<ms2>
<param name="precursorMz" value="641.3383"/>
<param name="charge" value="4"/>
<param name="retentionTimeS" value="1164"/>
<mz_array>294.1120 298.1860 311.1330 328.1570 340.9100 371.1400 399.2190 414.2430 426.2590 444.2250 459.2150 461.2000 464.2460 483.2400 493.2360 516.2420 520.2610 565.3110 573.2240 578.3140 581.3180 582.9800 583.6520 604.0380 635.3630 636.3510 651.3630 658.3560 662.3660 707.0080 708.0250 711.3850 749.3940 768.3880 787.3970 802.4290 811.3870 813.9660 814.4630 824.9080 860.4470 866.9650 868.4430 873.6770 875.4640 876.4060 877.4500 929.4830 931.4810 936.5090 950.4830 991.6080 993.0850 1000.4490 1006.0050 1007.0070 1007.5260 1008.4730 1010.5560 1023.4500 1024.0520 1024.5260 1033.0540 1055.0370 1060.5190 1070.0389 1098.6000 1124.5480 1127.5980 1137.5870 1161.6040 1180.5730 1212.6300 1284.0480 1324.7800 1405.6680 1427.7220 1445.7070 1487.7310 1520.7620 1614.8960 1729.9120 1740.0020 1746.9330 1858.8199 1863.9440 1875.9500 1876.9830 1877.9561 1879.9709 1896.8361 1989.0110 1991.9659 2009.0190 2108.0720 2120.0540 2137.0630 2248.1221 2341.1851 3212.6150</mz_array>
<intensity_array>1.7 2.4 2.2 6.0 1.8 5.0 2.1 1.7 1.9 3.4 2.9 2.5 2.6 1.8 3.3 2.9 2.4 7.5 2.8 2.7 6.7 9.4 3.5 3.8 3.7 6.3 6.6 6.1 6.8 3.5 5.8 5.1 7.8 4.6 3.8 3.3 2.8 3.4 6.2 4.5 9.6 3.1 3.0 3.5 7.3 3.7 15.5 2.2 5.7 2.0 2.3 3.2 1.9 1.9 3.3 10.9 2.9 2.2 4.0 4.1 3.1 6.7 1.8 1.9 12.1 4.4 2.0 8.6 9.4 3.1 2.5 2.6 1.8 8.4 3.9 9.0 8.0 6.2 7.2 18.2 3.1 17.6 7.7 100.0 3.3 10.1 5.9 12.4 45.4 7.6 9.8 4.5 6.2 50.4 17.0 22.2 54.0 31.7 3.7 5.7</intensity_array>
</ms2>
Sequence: LIAQQMMPEVRGALFGANANRKF
Reliability: high
Modified residues: none
Elemental formula: C113H184N34O30S2
Precursor mass error: -4.6 ppm
Explained intensity: 52%
Cleavages seen: 10 of 22
Measured neutral mass: 2561.324 Da
Order not shown by the fragments: L1-Q4, P8-V10, R11-A13, G16-A17, A19-F23
Matched peaks: y16+ at 1746.9330 | y19+ at 2137.0630 | y18+ at 2009.0190 | y17+ at 1877.9561 | y20-NH3+ at 2248.1221 | y19-NH3+ at 2120.0540 | y16-NH3+ at 1729.9120 | y8+ at 877.4500 | y19-NH3++ at 1060.5190 | y8-NH3+ at 860.4470 | y16+++ at 582.9800 | b10-NH3+ at 1124.5480 | y6+ at 749.3940 | y9+ at 1024.5260 | y18-NH3+ at 1991.9659 | AQQ internal at 328.1570 | y13++ at 711.3850 | y5+ at 635.3630 | y10+ at 1137.5870

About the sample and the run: The sample comes from Mus musculus. These are peptides measured without any protease digest. Instrument | timsTOF Pro.